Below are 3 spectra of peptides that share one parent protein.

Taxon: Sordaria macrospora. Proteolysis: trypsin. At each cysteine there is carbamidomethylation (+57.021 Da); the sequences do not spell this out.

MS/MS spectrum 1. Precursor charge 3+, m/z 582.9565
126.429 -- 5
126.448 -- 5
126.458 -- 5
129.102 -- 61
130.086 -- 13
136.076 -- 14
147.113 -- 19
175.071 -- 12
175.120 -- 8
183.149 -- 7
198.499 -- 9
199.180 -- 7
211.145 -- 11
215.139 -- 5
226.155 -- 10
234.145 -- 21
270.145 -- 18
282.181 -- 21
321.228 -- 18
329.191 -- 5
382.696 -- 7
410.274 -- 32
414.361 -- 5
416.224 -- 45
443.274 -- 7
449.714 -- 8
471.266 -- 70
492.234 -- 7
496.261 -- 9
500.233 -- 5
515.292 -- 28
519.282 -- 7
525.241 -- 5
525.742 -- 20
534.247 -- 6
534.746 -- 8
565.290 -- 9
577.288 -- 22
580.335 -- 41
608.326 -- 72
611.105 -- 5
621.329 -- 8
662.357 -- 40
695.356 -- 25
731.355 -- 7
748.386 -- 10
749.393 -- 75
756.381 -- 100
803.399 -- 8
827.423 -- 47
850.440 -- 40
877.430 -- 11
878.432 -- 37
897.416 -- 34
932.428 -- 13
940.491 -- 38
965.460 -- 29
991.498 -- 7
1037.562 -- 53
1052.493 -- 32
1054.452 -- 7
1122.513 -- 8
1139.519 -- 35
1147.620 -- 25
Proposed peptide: RISGGHSSDTSFVSGPR 99%
Peak identities:
126.429 -- 5 (?)
126.448 -- 5 (?)
126.458 -- 5 (?)
129.102 -- 61 (?)
130.086 -- 13 (?)
136.076 -- 14 (?)
147.113 -- 19 (?)
175.071 -- 12 (internal SS)
175.120 -- 8 (y1+)
183.149 -- 7 (?)
198.499 -- 9 (?)
199.180 -- 7 (?)
211.145 -- 11 (?)
215.139 -- 5 (?)
226.155 -- 10 (?)
234.145 -- 21 (?)
270.145 -- 18 (?)
282.181 -- 21 (?)
321.228 -- 18 (?)
329.191 -- 5 (y3+)
382.696 -- 7 (b8-H2O++)
410.274 -- 32 (?)
414.361 -- 5 (?)
416.224 -- 45 (y4+)
443.274 -- 7 (a5+)
449.714 -- 8 (?)
471.266 -- 70 (b5+)
492.234 -- 7 (?)
496.261 -- 9 (?)
500.233 -- 5 (?)
515.292 -- 28 (y5+)
519.282 -- 7 (?)
525.241 -- 5 (?)
525.742 -- 20 (?)
534.247 -- 6 (b11-H2O++)
534.746 -- 8 (?)
565.290 -- 9 (?)
577.288 -- 22 (?)
580.335 -- 41 (?)
608.326 -- 72 (b6+)
611.105 -- 5 (?)
621.329 -- 8 (?)
662.357 -- 40 (y6+)
695.356 -- 25 (b7+)
731.355 -- 7 (?)
748.386 -- 10 (?)
749.393 -- 75 (y7+)
756.381 -- 100 (?)
803.399 -- 8 (?)
827.423 -- 47 (?)
850.440 -- 40 (y8+)
877.430 -- 11 (?)
878.432 -- 37 (?)
897.416 -- 34 (b9+)
932.428 -- 13 (?)
940.491 -- 38 (?)
965.460 -- 29 (y9+)
991.498 -- 7 (?)
1037.562 -- 53 (?)
1052.493 -- 32 (y10+)
1054.452 -- 7 (?)
1122.513 -- 8 (y11-NH3+)
1139.519 -- 35 (y11+)
1147.620 -- 25 (?)

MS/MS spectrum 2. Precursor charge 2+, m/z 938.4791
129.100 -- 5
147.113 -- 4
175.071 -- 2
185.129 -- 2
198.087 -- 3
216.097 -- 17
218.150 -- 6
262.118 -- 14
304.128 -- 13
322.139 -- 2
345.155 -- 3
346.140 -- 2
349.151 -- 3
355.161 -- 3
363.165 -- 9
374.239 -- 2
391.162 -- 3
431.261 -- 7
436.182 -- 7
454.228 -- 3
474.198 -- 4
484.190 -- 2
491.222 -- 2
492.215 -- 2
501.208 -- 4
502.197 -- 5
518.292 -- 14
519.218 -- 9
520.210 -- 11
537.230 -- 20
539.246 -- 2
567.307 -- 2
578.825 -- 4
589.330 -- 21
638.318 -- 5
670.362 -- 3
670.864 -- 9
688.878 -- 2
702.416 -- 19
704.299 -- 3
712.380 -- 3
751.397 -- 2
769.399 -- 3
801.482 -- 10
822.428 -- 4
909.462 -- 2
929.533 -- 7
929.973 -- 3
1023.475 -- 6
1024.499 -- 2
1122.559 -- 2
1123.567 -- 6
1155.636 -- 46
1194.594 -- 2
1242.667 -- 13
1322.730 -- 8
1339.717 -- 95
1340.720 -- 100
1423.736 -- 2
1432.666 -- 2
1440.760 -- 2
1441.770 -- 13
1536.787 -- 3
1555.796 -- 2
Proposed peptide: SSFNTPSPEQVIASGGVAK 99%
Peak identities:
129.100 -- 5 (?)
147.113 -- 4 (y1+)
175.071 -- 2 (b2+)
185.129 -- 2 (internal IA)
198.087 -- 3 (internal NT-H2O)
216.097 -- 17 (internal NT)
218.150 -- 6 (y2+)
262.118 -- 14 (internal FN)
304.128 -- 13 (b3-H2O+)
322.139 -- 2 (b3+)
345.155 -- 3 (internal FNT-H2O)
346.140 -- 2 (?)
349.151 -- 3 (internal SFN)
355.161 -- 3 (internal PEQ)
363.165 -- 9 (internal FNT)
374.239 -- 2 (y4+)
391.162 -- 3 (?)
431.261 -- 7 (y5+)
436.182 -- 7 (b4+)
454.228 -- 3 (internal PEQV)
474.198 -- 4 (?)
484.190 -- 2 (?)
491.222 -- 2 (?)
492.215 -- 2 (?)
501.208 -- 4 (?)
502.197 -- 5 (?)
518.292 -- 14 (y6+)
519.218 -- 9 (b5-H2O+)
520.210 -- 11 (?)
537.230 -- 20 (b5+)
539.246 -- 2 (internal PSPEQ)
567.307 -- 2 (?)
578.825 -- 4 (?)
589.330 -- 21 (y7+)
638.318 -- 5 (internal PSPEQV)
670.362 -- 3 (y14++)
670.864 -- 9 (?)
688.878 -- 2 (?)
702.416 -- 19 (y8+)
704.299 -- 3 (?)
712.380 -- 3 (y15-NH3++)
751.397 -- 2 (?)
769.399 -- 3 (y16-NH3++)
801.482 -- 10 (y9+)
822.428 -- 4 (?)
909.462 -- 2 (?)
929.533 -- 7 (y10+)
929.973 -- 3 (?)
1023.475 -- 6 (?)
1024.499 -- 2 (?)
1122.559 -- 2 (?)
1123.567 -- 6 (?)
1155.636 -- 46 (y12+)
1194.594 -- 2 (?)
1242.667 -- 13 (y13+)
1322.730 -- 8 (?)
1339.717 -- 95 (y14+)
1340.720 -- 100 (y14+ iso1)
1423.736 -- 2 (y15-NH3+)
1432.666 -- 2 (?)
1440.760 -- 2 (y15+)
1441.770 -- 13 (?)
1536.787 -- 3 (y16-H2O+)
1555.796 -- 2 (?)

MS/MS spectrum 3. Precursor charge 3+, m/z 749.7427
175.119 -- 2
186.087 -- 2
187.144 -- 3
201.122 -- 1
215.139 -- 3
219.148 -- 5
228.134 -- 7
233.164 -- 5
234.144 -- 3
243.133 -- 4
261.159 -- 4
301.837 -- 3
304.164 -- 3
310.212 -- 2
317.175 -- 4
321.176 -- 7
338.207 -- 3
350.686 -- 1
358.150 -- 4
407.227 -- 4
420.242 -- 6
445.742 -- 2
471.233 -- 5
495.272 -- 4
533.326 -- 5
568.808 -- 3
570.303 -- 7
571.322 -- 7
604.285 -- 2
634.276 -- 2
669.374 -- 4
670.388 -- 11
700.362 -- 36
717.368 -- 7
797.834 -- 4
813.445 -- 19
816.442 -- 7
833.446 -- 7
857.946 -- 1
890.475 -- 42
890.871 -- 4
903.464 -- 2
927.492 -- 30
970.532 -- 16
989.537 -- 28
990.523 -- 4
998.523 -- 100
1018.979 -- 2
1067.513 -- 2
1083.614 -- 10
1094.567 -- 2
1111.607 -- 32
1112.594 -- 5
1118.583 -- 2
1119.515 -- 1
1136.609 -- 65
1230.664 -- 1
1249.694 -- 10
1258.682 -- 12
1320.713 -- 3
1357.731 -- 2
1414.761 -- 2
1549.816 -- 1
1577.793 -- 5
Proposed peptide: RLTEAELNAIFVGYHIVSSK 99%
Peak identities:
175.119 -- 2 (?)
186.087 -- 2 (internal NA)
187.144 -- 3 (internal LT-CO)
201.122 -- 1 (?)
215.139 -- 3 (internal LT)
219.148 -- 5 (?)
228.134 -- 7 (internal LN)
233.164 -- 5 (internal IF-CO)
234.144 -- 3 (y2+)
243.133 -- 4 (internal EL)
261.159 -- 4 (internal IF)
301.837 -- 3 (?)
304.164 -- 3 (internal FVG)
310.212 -- 2 (?)
317.175 -- 4 (?)
321.176 -- 7 (y3+)
338.207 -- 3 (?)
350.686 -- 1 (b6++)
358.150 -- 4 (internal GYH)
407.227 -- 4 (b7++)
420.242 -- 6 (y4+)
445.742 -- 2 (y8++)
471.233 -- 5 (internal GYHI)
495.272 -- 4 (y9++)
533.326 -- 5 (y5+)
568.808 -- 3 (y10++)
570.303 -- 7 (?)
571.322 -- 7 (b5+)
604.285 -- 2 (?)
634.276 -- 2 (?)
669.374 -- 4 (?)
670.388 -- 11 (y6+)
700.362 -- 36 (b6+)
717.368 -- 7 (?)
797.834 -- 4 (?)
813.445 -- 19 (b7+)
816.442 -- 7 (?)
833.446 -- 7 (y7+)
857.946 -- 1 (b15++)
890.475 -- 42 (y8+)
890.871 -- 4 (?)
903.464 -- 2 (?)
927.492 -- 30 (b8+)
970.532 -- 16 (a9+)
989.537 -- 28 (y9+)
990.523 -- 4 (?)
998.523 -- 100 (b9+)
1018.979 -- 2 (?)
1067.513 -- 2 (?)
1083.614 -- 10 (a10+)
1094.567 -- 2 (b10-NH3+)
1111.607 -- 32 (b10+)
1112.594 -- 5 (?)
1118.583 -- 2 (y10-H2O+)
1119.515 -- 1 (?)
1136.609 -- 65 (y10+)
1230.664 -- 1 (?)
1249.694 -- 10 (y11+)
1258.682 -- 12 (b11+)
1320.713 -- 3 (y12+)
1357.731 -- 2 (b12+)
1414.761 -- 2 (b13+)
1549.816 -- 1 (?)
1577.793 -- 5 (?)

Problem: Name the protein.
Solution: RRM domain-containing protein (SMACR_04768, A0A8S9A7N1).

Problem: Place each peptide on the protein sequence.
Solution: SSFNTPSPEQVIASGGVAK (189-207), RLTEAELNAIFVGYHIVSSK (353-372), RISGGHSSDTSFVSGPR (468-484).

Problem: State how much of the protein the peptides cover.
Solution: A total of 56 of 552 residues (10%).